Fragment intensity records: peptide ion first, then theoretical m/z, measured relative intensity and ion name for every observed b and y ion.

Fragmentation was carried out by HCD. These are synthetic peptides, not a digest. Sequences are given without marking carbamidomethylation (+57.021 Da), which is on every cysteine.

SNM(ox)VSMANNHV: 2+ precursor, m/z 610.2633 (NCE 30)
202.082 30 b_2
255.145 11 y_2
349.118 52 b_3
369.188 6 y_3
448.186 9 b_4
483.231 13 y_4
509.726 13 y_9 2+
554.268 31 y_5
685.309 27 y_6
772.341 100 y_7
871.409 40 y_8
1018.444 12 y_9

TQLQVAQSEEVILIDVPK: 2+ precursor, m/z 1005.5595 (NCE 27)
230.114 72 b_2
244.166 48 y_2
343.198 33 b_3
343.234 7 y_3
458.261 28 y_4
471.256 38 b_4
570.325 41 b_5
571.345 21 y_5
641.362 16 b_6
684.429 27 y_6
769.420 10 b_7
797.513 17 y_7
834.464 2 y_15 2+
856.452 8 b_8
891.006 13 y_16 2+
896.582 7 y_8
985.495 2 b_9
1025.624 12 y_9
1114.537 3 b_10
1154.667 17 y_10
1213.606 9 b_11
1241.699 59 y_11
1326.690 9 b_12
1369.757 42 y_12
1439.774 3 b_13
1440.794 100 y_13
1539.863 41 y_14
1552.858 2 b_14
1667.921 22 y_15
1781.005 9 y_16

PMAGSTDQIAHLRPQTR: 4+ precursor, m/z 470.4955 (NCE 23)
229.101 21 b_2
300.138 3 b_3
303.179 6 y_7 3+
326.858 7 y_8 3+
364.553 7 y_9 3+
385.735 6 y_6 2+
407.239 14 y_10 3+
445.581 4 y_11 3+
454.265 26 y_7 2+
479.264 5 y_12 3+
489.783 77 y_8 2+
508.274 13 y_13 3+
527.281 24 y_14 3+
546.325 44 y_9 2+
550.961 100 y_15 3+
594.641 30 y_16 3+
610.355 25 y_10 2+
660.266 8 b_7
667.868 18 y_11 2+
718.392 7 y_12 2+
761.908 8 y_13 2+
788.324 12 b_8
790.419 17 y_14 2+
825.937 8 y_15 2+
901.408 3 b_9

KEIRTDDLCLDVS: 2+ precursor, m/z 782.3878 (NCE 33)
106.050 1 y_1
205.118 9 y_2
258.145 2 b_2
320.145 1 y_3
371.229 1 b_3
372.206 1 b_6 2+
429.719 8 b_7 2+
433.229 1 y_4
486.261 12 b_8 2+
527.330 3 b_4
566.277 43 b_9 2+
622.819 14 b_10 2+
628.378 1 b_5
680.332 100 b_11 2+
729.867 7 b_12 2+
743.405 8 b_6
858.432 24 b_7
971.516 21 b_8
1131.546 9 b_9
1193.547 1 y_10
1244.630 4 b_10
1306.631 1 y_11
1359.657 22 b_11
1435.673 1 y_12

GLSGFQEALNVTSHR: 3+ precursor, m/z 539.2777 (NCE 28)
171.113 17 b_2
175.119 3 y_1
250.632 1 y_4 2+
258.145 2 b_3
357.188 3 y_6 2+
399.210 7 y_3
449.249 1 y_8 2+
500.258 22 y_4
513.770 6 y_9 2+
577.799 13 y_10 2+
599.326 6 y_5
651.333 11 y_11 2+
679.844 24 y_12 2+
713.369 17 y_6
723.360 100 y_13 2+
826.453 11 y_7
897.490 12 y_8
1026.533 10 y_9
1154.591 2 y_10

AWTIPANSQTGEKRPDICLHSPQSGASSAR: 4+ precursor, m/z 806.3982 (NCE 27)
175.119 1 y_1
258.124 11 b_2
359.171 17 b_3
430.715 2 y_9 2+
472.255 3 b_4
474.231 1 y_10 2+
542.760 1 y_11 2+
548.279 1 y_6
599.302 1 y_12 2+
635.311 1 y_7
718.355 1 y_20 3+
735.860 1 y_14 2+
752.038 1 y_21 3+
754.388 1 b_7
763.369 1 y_8
788.390 1 b_21 3+
794.724 1 y_22 3+
823.735 1 y_23 3+
841.899 1 y_16 2+
860.422 6 y_9
861.749 3 y_24 3+
876.937 1 b_16 2+
885.428 3 y_25 3+
917.779 100 y_26 3+
919.950 1 y_17 2+
947.454 5 y_10
955.474 6 y_27 3+
983.997 2 y_18 2+
989.156 10 y_28 3+
1077.029 1 y_20 2+
1084.513 1 y_11
1127.548 1 b_11
1127.553 1 y_21 2+
1182.082 1 b_21 2+
1191.583 1 y_22 2+
1197.597 1 y_12
1235.099 1 y_23 2+
1327.639 1 y_25 2+
1376.165 2 y_26 2+
1470.712 1 y_14